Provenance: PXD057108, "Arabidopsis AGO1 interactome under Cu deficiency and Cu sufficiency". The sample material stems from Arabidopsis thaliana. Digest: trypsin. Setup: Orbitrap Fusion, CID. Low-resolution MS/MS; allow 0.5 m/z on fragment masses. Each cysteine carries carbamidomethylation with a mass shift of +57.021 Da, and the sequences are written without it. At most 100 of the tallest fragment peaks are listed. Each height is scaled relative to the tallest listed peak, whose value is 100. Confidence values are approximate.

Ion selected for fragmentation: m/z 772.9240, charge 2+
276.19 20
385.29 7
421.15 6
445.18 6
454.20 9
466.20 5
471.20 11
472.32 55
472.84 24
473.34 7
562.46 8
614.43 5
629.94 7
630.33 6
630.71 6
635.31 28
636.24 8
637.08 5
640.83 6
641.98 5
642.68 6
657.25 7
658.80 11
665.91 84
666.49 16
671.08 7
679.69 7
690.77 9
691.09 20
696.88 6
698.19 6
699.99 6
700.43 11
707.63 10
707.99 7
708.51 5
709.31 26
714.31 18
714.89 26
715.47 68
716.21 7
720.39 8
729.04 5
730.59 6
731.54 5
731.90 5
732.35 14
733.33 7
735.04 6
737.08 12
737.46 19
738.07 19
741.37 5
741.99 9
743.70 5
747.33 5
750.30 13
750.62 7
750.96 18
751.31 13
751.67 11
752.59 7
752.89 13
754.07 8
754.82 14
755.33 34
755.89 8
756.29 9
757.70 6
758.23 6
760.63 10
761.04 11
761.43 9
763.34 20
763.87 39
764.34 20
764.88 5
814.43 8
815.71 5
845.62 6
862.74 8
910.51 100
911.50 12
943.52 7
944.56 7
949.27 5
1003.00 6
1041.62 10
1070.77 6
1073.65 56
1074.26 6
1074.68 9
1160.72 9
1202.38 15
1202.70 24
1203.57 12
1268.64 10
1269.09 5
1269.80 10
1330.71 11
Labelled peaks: 385.29 y3; 700.43 y6; 910.51 y8; 1073.65 y9; 1202.70 y10; 1330.71 y11; 665.91 y11 2+; 472.32 b4; 635.31 b5; 732.35 b6; 845.62 b7; 1160.72 b10; 454.20 b4-H2O; 714.31 b6-H2O; 715.47 b6-NH3; 763.87 parent-H2O 2+; 636.24 b5 iso1; 733.33 b6 iso1; 911.50 y8 iso1; 1203.57 y10 iso1
Leading candidate: TIKEYPIAEDLPR (firm)
PTMs: none; Elemental formula: C70H113N17O22; Precursor error: +5.7 ppm; Bonds covered: 7 of 12; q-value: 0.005; Observed mass: 1543.833 Da; Residues whose order the peaks leave open: T1-I2, A8-D10, L11-R13